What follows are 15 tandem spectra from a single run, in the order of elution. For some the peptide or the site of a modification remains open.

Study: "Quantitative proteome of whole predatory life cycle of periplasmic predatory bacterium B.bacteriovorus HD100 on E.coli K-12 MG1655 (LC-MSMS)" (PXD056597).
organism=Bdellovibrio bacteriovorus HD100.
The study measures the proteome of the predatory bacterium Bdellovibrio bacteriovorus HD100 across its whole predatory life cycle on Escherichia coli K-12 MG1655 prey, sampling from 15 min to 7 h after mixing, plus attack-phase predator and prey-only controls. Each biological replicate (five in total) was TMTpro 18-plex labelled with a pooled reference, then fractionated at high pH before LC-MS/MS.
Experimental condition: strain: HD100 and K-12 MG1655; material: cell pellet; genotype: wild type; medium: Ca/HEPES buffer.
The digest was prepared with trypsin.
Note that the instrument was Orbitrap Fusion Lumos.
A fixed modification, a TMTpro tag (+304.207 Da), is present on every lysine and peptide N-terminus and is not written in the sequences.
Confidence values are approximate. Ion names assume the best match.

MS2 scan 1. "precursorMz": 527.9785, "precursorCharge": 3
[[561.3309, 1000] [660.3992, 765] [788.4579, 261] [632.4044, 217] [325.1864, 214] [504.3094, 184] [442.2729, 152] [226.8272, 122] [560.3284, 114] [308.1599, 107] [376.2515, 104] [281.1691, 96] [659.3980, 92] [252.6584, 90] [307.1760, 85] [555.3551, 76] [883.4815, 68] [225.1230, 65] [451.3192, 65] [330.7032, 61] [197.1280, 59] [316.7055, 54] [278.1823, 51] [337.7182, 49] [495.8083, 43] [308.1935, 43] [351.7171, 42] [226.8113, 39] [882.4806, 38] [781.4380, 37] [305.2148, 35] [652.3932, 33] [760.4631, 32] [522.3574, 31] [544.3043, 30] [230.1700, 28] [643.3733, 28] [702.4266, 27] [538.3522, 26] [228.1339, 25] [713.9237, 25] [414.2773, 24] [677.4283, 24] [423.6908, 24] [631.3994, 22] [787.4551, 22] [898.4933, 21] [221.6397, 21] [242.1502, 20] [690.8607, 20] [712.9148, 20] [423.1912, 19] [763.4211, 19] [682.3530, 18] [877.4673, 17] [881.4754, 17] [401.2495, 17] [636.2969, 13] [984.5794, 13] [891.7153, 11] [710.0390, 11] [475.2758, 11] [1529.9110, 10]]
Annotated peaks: {"451.3192": "y1 +K", "538.3522": "y2 +S", "652.3932": "y3 +N", "781.4380": "y4 +E", "442.2729": "b1 +H", "221.6397": "b1^2", "555.3551": "b2 +L", "278.1823": "b2^2", "702.4266": "b3 +F", "351.7171": "b3^2", "401.2495": "b4^2 +V", "763.4211": "y4-H2O", "414.2773": "a1", "305.2148": "whole tag"}
Suggested sequence: HLFVENSK
Confidence: 0.90
Mods: only the fixed ones
Molecular formula: C60[13C]14H118N14[15N]4O19
Precursor mass error: -2.2 ppm

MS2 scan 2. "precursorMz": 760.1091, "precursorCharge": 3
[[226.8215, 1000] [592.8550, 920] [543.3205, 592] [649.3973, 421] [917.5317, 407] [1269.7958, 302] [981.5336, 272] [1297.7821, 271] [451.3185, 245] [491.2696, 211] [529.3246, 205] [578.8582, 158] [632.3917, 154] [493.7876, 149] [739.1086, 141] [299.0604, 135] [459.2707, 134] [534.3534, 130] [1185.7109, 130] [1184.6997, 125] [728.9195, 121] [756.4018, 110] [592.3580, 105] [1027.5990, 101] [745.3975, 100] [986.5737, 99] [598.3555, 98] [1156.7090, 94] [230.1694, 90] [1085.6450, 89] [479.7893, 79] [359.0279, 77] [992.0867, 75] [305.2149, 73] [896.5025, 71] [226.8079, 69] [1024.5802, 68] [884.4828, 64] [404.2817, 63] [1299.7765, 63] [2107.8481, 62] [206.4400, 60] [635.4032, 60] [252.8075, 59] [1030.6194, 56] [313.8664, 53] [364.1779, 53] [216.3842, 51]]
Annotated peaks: {"451.3185": "y1 +K", "598.3555": "y2 +M[+15.9949]", "884.4828": "y5 +GTQ", "981.5336": "y6 +P", "491.2696": "y6^2", "986.5737": "b7", "493.7876": "b7^2", "1085.6450": "b8 +V", "543.3205": "b8^2", "1184.6997": "b9 +V", "592.8550": "b9^2", "1297.7821": "b10 +I", "649.3973": "b10^2", "534.3534": "y2-CH4SO", "917.5317": "y6-CH4SO", "459.2707": "y6-CH4SO^2", "1030.6194": "y7-CH4SO", "1156.7090": "a9", "1269.7958": "a10", "305.2149": "whole tag", "1185.7109": "b9 M+1"}
Suggested sequence: GRVPANSVVIPGTQM[+15.9949]K
Confidence: 0.90
Mods: oxidation on M15
Molecular formula: C87[13C]14H174N24[15N]4O28S
Precursor mass error: -3.0 ppm

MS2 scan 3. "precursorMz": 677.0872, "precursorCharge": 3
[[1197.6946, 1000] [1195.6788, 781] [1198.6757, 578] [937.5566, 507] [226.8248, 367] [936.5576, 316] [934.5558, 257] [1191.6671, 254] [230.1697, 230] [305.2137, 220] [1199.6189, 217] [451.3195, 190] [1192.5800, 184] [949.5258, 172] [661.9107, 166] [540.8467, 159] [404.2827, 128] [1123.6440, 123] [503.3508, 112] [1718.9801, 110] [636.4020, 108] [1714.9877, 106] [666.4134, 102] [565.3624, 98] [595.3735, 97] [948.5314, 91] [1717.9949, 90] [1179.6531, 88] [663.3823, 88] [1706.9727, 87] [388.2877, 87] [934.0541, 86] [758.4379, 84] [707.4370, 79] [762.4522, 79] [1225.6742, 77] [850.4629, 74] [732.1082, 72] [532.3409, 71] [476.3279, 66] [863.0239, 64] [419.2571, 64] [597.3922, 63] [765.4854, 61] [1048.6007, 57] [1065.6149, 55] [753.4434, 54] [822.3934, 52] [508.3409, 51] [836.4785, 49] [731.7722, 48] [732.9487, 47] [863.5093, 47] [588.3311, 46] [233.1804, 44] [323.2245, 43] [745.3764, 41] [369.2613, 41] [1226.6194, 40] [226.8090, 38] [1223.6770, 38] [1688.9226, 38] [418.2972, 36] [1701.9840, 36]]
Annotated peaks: {"451.3195": "y1 +K", "565.3624": "y2 +N", "636.4020": "y3 +A", "707.4370": "y4 +A", "836.4785": "y5 +E", "1179.6531": "y8 +TEL", "369.2613": "b1^2 +K", "476.3279": "b3^2 +IT", "540.8467": "b4^2 +E", "597.3922": "b5^2 +L", "661.9107": "b6^2 +E", "732.9487": "b8^2 +AA", "532.3409": "b4-NH3^2", "305.2137": "whole tag"}
Suggested sequence: KITELEAANK
Confidence: 0.90
Mods: only the fixed ones
Molecular formula: C72[13C]21H160N16[15N]6O26
Precursor mass error: -0.2 ppm

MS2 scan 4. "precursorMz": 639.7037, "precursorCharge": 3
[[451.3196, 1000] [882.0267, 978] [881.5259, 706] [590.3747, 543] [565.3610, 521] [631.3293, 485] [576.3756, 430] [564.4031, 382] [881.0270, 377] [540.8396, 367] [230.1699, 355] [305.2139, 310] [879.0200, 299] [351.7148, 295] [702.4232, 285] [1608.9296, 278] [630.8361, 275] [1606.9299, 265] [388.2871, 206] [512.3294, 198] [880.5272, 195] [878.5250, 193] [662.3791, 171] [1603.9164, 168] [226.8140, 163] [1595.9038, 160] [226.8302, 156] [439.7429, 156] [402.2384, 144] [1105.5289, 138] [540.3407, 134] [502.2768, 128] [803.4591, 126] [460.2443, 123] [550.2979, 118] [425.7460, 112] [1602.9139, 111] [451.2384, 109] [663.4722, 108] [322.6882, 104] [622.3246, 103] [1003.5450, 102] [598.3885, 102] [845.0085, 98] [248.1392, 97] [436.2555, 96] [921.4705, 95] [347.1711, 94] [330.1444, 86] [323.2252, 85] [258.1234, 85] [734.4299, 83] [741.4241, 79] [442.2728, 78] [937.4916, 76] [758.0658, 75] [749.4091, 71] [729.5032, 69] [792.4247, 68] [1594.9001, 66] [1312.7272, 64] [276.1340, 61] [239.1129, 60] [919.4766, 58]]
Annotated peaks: {"451.3196": "y1 +K", "564.4031": "y2 +L", "663.4722": "y3 +V", "662.3791": "b4", "749.4091": "b5 +S", "937.4916": "b7 +TS", "919.4766": "b7-H2O", "305.2139": "whole tag"}
Suggested sequence: NATASTSLGM[+15.9949]VLK
Confidence: 0.90
Mods: oxidation on M10
Molecular formula: C70[13C]14H147N17[15N]4O26S
Precursor mass error: -0.3 ppm

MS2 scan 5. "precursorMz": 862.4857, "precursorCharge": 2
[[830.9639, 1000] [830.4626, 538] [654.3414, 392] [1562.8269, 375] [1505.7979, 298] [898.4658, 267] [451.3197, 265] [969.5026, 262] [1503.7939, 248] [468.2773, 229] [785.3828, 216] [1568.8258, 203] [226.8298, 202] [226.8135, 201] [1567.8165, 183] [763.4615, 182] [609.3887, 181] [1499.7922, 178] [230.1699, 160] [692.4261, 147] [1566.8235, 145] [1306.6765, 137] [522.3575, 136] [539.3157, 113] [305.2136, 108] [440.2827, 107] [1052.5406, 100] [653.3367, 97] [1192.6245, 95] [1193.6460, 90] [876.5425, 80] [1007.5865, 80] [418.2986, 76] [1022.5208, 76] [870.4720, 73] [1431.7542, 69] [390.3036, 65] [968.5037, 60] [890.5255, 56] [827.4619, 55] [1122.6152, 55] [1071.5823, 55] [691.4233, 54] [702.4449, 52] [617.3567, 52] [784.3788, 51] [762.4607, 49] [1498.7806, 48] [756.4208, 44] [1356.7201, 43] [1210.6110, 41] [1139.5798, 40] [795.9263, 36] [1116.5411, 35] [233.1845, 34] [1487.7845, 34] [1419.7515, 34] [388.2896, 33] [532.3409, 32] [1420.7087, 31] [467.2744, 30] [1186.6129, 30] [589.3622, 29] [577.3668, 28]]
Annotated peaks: {"1022.5208": "y9", "1192.6245": "y11 +GI", "1306.6765": "y12 +N", "418.2986": "b1 +I", "532.3409": "b2 +N", "589.3622": "b3 +G", "702.4449": "b4 +I", "890.5255": "b6 +TS", "1419.7515": "b11-NH3", "390.3036": "a1", "305.2136": "whole tag"}
Suggested sequence: INGITSPNAYTLR
Confidence: 0.90
Mods: only the fixed ones
Molecular formula: C70[13C]7H127N19[15N]2O23
Precursor mass error: -1.2 ppm
Likely also present: YADMLAM[+15.9949]SAK [z=2] - y1 451.3197, y2 522.3575, b2 539.3157, y3 609.3887, b3 654.3414, y4 756.4208, b4 785.3828, y5 827.4619, b5 898.4658, b6 969.5026, y7 1071.5823, b7 1116.5411, y8 1186.6129

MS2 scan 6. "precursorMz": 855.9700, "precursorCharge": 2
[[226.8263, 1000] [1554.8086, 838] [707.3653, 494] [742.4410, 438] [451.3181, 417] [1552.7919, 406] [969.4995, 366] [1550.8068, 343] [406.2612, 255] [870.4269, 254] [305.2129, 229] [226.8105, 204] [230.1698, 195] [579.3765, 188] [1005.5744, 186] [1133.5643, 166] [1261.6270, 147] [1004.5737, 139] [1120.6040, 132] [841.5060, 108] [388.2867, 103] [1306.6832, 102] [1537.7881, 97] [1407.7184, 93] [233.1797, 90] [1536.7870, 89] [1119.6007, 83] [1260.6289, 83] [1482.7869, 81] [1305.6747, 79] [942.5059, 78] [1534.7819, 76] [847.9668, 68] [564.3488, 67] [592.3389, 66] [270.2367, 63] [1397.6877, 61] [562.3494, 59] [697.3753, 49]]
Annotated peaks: {"451.3181": "y1 +K", "579.3765": "y2 +Q", "742.4410": "y3 +Y", "841.5060": "y4 +V", "1004.5737": "y5 +Y", "1119.6007": "y6 +D", "1305.6747": "y7 +W", "406.2612": "b1 +T", "592.3389": "b2 +W", "707.3653": "b3 +D", "870.4269": "b4 +Y", "969.4995": "b5 +V", "1260.6289": "b7 +YQ", "562.3494": "y2-NH3", "564.3488": "a2", "305.2129": "whole tag", "1306.6832": "y7 M+1"}
Suggested sequence: TWDYVYQK
Confidence: 0.99
Mods: only the fixed ones
Molecular formula: C69[13C]14H121N13[15N]4O21
Precursor mass error: -1.1 ppm

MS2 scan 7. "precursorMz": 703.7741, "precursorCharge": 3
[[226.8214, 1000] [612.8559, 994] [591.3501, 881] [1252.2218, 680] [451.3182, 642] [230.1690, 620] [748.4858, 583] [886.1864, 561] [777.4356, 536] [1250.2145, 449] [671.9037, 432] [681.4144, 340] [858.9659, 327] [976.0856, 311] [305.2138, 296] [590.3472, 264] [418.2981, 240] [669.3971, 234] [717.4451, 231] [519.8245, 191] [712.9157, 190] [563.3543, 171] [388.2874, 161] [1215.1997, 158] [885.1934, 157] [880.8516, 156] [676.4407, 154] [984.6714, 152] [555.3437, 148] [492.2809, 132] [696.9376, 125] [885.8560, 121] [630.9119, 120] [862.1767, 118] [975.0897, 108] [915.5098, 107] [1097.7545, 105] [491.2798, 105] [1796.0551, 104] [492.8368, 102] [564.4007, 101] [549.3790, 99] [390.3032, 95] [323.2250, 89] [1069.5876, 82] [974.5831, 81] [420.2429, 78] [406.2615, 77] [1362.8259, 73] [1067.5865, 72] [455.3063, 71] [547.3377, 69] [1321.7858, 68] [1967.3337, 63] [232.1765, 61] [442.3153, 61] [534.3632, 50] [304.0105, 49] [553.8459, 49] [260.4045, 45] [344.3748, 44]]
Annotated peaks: {"451.3182": "y1 +K", "564.4007": "y2 +L", "748.4858": "y4 +PS", "696.9376": "y7^2 +PKD", "418.2981": "b1 +L", "547.3377": "b2 +E", "717.4451": "b4 +GL", "681.4144": "b7^2 +PKD", "390.3032": "a1", "305.2138": "whole tag"}
Suggested sequence: LEGLPKDPSLK
Confidence: 0.99
Mods: only the fixed ones
Molecular formula: C78[13C]21H168N16[15N]6O26
Precursor mass error: -1.0 ppm

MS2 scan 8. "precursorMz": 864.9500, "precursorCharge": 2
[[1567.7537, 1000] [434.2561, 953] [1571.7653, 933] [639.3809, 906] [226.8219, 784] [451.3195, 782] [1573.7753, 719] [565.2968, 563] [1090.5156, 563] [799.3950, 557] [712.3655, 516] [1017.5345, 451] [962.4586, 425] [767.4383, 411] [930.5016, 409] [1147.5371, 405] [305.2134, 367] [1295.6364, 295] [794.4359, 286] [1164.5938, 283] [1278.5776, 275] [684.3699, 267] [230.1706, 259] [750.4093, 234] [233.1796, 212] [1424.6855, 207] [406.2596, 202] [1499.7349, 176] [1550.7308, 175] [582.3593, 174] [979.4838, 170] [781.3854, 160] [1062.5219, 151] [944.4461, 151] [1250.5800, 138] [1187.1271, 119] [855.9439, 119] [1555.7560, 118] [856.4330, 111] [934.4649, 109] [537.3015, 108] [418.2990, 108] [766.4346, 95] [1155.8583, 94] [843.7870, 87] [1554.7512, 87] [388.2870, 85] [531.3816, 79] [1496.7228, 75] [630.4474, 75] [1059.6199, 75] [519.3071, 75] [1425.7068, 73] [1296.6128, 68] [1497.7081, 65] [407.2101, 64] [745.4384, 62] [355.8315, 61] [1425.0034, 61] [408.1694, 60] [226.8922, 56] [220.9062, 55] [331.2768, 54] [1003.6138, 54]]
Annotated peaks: {"451.3195": "y1 +K", "582.3593": "y2 +M", "639.3809": "y3 +G", "767.4383": "y4 +Q", "930.5016": "y5 +Y", "1017.5345": "y6 +S", "1164.5938": "y7 +F", "1295.6364": "y8 +M", "434.2561": "b1 +E", "565.2968": "b2 +M", "712.3655": "b3 +F", "799.3950": "b4 +S", "962.4586": "b5 +Y", "1090.5156": "b6 +Q", "1147.5371": "b7 +G", "1278.5776": "b8 +M", "750.4093": "y4-NH3", "781.3854": "b4-H2O", "944.4461": "b5-H2O", "406.2596": "a1", "537.3015": "a2", "684.3699": "a3", "934.4649": "a5", "1062.5219": "a6", "1250.5800": "a8", "855.9439": "parent-H2O^2", "856.4330": "parent-NH3^2", "305.2134": "whole tag"}
Suggested sequence: EMFSYQGMK
Confidence: 0.99
Mods: only the fixed ones
Molecular formula: C65[13C]14H123N13[15N]4O21S2
Precursor mass error: -1.0 ppm

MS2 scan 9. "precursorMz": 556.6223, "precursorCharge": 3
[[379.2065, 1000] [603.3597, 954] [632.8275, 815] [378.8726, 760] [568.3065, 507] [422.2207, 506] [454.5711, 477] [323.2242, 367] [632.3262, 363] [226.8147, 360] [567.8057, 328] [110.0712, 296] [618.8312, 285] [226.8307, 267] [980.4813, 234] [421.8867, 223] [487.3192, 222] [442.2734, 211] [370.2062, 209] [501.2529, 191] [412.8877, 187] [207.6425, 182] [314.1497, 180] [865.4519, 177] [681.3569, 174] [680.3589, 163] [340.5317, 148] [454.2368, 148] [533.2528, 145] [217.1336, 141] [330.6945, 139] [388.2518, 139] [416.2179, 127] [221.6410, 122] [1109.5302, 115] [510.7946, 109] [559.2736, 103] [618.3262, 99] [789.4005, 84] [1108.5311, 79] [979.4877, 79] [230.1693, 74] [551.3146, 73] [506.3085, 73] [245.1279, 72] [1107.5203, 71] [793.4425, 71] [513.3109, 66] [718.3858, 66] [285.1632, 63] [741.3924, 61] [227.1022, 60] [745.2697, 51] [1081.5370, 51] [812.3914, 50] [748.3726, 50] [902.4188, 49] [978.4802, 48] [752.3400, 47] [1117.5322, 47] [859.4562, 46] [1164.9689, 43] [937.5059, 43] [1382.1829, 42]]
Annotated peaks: {"506.3085": "y4", "603.3597": "y5 +P", "718.3858": "y6 +D", "865.4519": "y7 +F", "980.4813": "y8 +D", "1117.5322": "y9 +H", "559.2736": "y9^2", "551.3146": "b2 +M[+15.9949]V", "533.2528": "b6^2", "487.3192": "b2-CH4SO", "110.0712": "H immonium"}
Suggested sequence: M[+15.9949]VHDFDPFALR
Confidence: 0.99
Mods: oxidation on M1
Molecular formula: C70[13C]7H115N17[15N]2O20S
Precursor mass error: -0.7 ppm

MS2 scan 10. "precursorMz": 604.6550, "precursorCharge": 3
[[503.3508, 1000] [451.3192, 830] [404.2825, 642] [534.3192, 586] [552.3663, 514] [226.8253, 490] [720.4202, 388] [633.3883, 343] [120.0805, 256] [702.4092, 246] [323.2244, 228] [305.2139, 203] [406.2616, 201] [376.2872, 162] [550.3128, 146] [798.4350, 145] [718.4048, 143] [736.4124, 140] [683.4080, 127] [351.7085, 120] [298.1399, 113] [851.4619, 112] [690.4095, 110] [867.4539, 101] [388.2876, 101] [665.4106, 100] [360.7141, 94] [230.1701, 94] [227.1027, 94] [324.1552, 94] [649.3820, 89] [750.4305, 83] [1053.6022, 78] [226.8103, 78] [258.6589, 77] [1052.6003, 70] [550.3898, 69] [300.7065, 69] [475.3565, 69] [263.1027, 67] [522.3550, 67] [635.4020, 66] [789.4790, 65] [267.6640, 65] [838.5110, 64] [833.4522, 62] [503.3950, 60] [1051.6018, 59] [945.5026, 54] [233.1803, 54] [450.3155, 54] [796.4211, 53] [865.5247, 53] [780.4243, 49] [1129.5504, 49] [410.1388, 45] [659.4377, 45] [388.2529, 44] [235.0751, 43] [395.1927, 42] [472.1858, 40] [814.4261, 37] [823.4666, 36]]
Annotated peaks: {"451.3192": "y1 +K", "552.3663": "y2 +T", "683.4080": "y3 +M", "798.4350": "y4 +D", "945.5026": "y5 +F", "406.2616": "b1 +T", "534.3192": "b2 +Q", "633.3883": "b3 +V", "720.4202": "b4 +S", "867.4539": "b5 +M[+15.9949]", "1129.5504": "b7 +FD", "780.4243": "y4-H2O", "702.4092": "b4-H2O", "235.0751": "internal SM[+15.9949]", "263.1027": "internal FD", "410.1388": "internal M[+15.9949]FD", "120.0805": "F immonium", "305.2139": "whole tag"}
Suggested sequence: TQVSM[+15.9949]FDMTK
Confidence: 0.99
Mods: oxidation on M5
Molecular formula: C66[13C]14H132N14[15N]4O24S2
Precursor mass error: -1.3 ppm

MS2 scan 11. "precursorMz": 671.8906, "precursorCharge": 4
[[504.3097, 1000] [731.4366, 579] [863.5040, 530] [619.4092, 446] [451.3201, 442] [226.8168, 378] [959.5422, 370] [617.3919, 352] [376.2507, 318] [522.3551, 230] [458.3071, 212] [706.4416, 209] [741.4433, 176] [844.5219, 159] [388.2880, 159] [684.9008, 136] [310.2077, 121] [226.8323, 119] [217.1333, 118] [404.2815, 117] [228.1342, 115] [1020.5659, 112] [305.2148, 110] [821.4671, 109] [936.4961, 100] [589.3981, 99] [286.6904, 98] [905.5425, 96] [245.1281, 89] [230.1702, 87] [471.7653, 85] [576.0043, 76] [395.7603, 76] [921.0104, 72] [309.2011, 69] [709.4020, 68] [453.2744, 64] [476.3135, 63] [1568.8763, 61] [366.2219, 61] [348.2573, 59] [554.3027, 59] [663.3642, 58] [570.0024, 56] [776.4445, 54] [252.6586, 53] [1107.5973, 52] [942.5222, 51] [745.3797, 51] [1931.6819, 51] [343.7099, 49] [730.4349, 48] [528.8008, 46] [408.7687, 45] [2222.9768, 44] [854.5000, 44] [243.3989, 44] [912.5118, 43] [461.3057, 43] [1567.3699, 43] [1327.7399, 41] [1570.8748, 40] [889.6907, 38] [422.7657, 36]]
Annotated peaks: {"451.3201": "y1 +K", "522.3551": "y2 +A", "619.4092": "y3 +P", "310.2077": "y3^2", "706.4416": "y4 +S", "821.4671": "y5 +D", "936.4961": "y6 +D", "684.9008": "y7^2 +K", "741.4433": "y8^2 +L", "863.5040": "y10^2 +PF", "576.0043": "y10^3", "921.0104": "y11^2 +D", "376.2507": "b1 +A", "504.3097": "b2 +Q", "617.3919": "b3 +I", "731.4366": "b4 +N", "844.5219": "b5 +I", "959.5422": "b6 +D", "854.5000": "y10-H2O^2", "912.5118": "y11-NH3^2", "942.5222": "b6-NH3", "348.2573": "a1", "476.3135": "a2", "589.3981": "a3", "217.1333": "internal PF-CO", "228.1342": "internal IN", "245.1281": "internal PF", "663.3642": "internal KDD", "776.4445": "internal LKDD", "905.5425": "internal PFLKD", "1020.5659": "internal PFLKDD", "305.2148": "whole tag"}
Suggested sequence: AQINIDPFLKDDSPAK
Confidence: 0.99
Mods: only the fixed ones
Molecular formula: C103[13C]21H201N23[15N]6O35
Precursor mass error: -1.2 ppm

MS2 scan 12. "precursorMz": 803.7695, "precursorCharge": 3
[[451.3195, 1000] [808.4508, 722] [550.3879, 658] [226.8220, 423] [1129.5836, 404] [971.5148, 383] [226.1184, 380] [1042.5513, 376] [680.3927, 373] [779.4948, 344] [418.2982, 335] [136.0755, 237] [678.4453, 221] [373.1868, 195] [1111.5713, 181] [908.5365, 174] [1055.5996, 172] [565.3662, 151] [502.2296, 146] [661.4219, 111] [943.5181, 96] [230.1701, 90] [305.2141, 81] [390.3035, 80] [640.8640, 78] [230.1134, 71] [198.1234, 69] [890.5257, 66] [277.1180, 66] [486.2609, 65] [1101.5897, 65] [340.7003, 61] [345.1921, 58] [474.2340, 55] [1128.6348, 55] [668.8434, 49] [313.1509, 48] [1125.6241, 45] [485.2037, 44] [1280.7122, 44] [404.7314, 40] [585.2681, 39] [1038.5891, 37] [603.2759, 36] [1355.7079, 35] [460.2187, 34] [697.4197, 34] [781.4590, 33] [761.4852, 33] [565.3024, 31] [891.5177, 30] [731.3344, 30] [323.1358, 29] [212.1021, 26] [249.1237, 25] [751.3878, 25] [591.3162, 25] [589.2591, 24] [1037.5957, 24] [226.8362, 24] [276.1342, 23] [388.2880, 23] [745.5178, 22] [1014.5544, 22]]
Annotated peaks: {"451.3195": "y1 +K", "550.3879": "y2 +V", "678.4453": "y3 +Q", "779.4948": "y4 +T", "908.5365": "y5 +E", "1055.5996": "y6 +F", "1280.7122": "y8 +PQ", "640.8640": "y8^2", "418.2982": "b1 +I", "565.3662": "b2 +F", "680.3927": "b3 +D", "808.4508": "b4 +Q", "971.5148": "b5 +Y", "1042.5513": "b6 +A", "1129.5836": "b7 +S", "661.4219": "y3-NH3", "761.4852": "y4-H2O", "890.5257": "y5-H2O", "891.5177": "y5-NH3", "1037.5957": "y6-H2O", "1111.5713": "b7-H2O", "390.3035": "a1", "943.5181": "a5", "1014.5544": "a6", "1101.5897": "a7", "198.1234": "internal PQ-CO", "212.1021": "internal TQ-H2O", "226.1184": "internal PQ", "230.1134": "internal TQ", "249.1237": "internal FE-CO", "276.1342": "internal QF", "277.1180": "internal FE", "313.1509": "internal SPQ", "373.1868": "internal PQF", "460.2187": "internal SPQF", "502.2296": "internal PQFE", "603.2759": "internal PQFET", "731.3344": "internal PQFETQ", "136.0755": "Y immonium", "305.2141": "whole tag"}
Suggested sequence: IFDQYASPQFETQVK
Confidence: 0.99
Mods: only the fixed ones
Molecular formula: C99[13C]14H171N21[15N]4O32
Precursor mass error: -0.3 ppm

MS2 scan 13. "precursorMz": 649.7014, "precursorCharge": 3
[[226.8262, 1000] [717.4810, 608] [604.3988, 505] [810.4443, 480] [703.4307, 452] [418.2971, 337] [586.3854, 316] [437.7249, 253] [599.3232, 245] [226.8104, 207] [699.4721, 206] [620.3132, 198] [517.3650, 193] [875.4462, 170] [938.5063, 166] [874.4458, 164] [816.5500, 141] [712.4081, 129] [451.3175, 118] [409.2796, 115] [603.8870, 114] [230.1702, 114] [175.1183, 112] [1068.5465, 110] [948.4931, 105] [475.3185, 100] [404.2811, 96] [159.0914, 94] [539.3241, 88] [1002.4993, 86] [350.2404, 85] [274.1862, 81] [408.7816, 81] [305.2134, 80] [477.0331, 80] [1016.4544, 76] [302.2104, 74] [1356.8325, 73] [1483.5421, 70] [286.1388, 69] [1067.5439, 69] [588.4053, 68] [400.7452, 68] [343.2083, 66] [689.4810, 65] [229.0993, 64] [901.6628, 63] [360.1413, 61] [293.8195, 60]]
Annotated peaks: {"175.1183": "y1 +R", "274.1862": "y2 +V", "874.4458": "y7", "437.7249": "y7^2", "1002.4993": "y9 +GA", "418.2971": "b1 +L", "517.3650": "b2 +V", "604.3988": "b3 +S", "717.4810": "b4 +I", "816.5500": "b5 +V", "810.4443": "y7-CH4SO", "938.5063": "y9-CH4SO", "1067.5439": "y10-CH4SO", "586.3854": "b3-H2O", "699.4721": "b4-H2O", "689.4810": "a4", "286.1388": "internal VEG", "305.2134": "whole tag", "875.4462": "y7 M+1"}
Suggested sequence: LVSIVEGAPM[+15.9949]NIEVR
Confidence: 0.50
Could also be: LVSLVEGAPM[+15.9949]NIEVR 0.50
The sequence fits with Ile and with Leu.

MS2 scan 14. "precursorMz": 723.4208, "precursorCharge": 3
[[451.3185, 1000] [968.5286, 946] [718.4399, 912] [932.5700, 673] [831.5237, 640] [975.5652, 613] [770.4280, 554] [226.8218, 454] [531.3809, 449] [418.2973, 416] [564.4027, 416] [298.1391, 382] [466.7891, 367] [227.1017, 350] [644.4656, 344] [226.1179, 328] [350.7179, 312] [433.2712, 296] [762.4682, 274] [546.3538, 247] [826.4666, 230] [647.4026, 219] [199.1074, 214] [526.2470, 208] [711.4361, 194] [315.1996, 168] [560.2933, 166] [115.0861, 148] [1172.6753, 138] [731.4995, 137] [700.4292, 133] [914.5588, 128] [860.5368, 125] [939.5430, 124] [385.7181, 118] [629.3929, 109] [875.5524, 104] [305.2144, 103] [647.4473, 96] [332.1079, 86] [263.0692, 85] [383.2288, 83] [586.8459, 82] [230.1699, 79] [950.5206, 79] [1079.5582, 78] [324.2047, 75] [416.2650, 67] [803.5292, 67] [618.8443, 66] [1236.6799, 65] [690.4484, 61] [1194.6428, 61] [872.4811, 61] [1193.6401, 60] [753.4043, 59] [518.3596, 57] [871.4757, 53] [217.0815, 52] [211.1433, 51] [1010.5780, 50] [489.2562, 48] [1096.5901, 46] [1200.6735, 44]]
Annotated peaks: {"451.3185": "y1 +K", "564.4027": "y2 +L", "711.4361": "y3 +M[+15.9949]", "826.4666": "y4 +D", "939.5430": "y5 +L", "1010.5780": "y6 +A", "1236.6799": "y8 +PE", "618.8443": "y8^2", "433.2712": "b1 +Q", "546.3538": "b2 +I", "647.4026": "b3 +T", "718.4399": "b4 +A", "831.5237": "b5 +I", "932.5700": "b6 +T", "762.4682": "y4-CH4SO", "875.5524": "y5-CH4SO", "1172.6753": "y8-CH4SO", "586.8459": "y8-CH4SO^2", "629.3929": "b3-H2O", "700.4292": "b4-H2O", "914.5588": "b6-H2O", "518.3596": "a2", "690.4484": "a4", "803.5292": "a5", "298.1391": "internal PEA", "383.2288": "internal AITP", "526.2470": "internal PEALD", "305.2144": "whole tag"}
Suggested sequence: QITAITPEALDM[+15.9949]LK
Confidence: 0.99
Mods: oxidation on M12
Molecular formula: C84[13C]14H168N18[15N]4O29S
Precursor mass error: -0.6 ppm
Likely also present: LILSEDPQPTPLAWQR [z=3] - y3 489.2562, b2 531.3809, y4 560.2933, b3 644.4656, b4 731.4995, y6 770.4280, b5 860.5368, y7 871.4757, y8 968.5286, b6 975.5652, y9 1096.5901, y10 1193.6401, b8 1200.6735

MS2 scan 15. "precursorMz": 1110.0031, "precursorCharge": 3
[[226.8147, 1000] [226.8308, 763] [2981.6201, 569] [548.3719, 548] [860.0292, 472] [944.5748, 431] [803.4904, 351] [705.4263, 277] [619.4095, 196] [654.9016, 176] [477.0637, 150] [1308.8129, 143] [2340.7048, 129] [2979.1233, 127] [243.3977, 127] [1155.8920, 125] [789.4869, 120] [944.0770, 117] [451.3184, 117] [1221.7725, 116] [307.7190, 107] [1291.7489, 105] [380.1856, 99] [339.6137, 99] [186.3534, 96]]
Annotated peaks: {"451.3184": "y1 +K", "548.3719": "y2 +P", "619.4095": "y3 +A", "944.5748": "y6 +PVE", "1308.8129": "b6", "654.9016": "b6^2", "705.4263": "b7^2 +T", "803.4904": "b9^2 +PV", "860.0292": "b10^2 +I", "944.0770": "b12^2 +PA"}
Suggested sequence: TEEIKVTPVIPAVTPSIPVEAPK
Confidence: 0.90
Mods: only the fixed ones
Molecular formula: C135[13C]21H262N28[15N]6O43
Precursor mass error: -0.4 ppm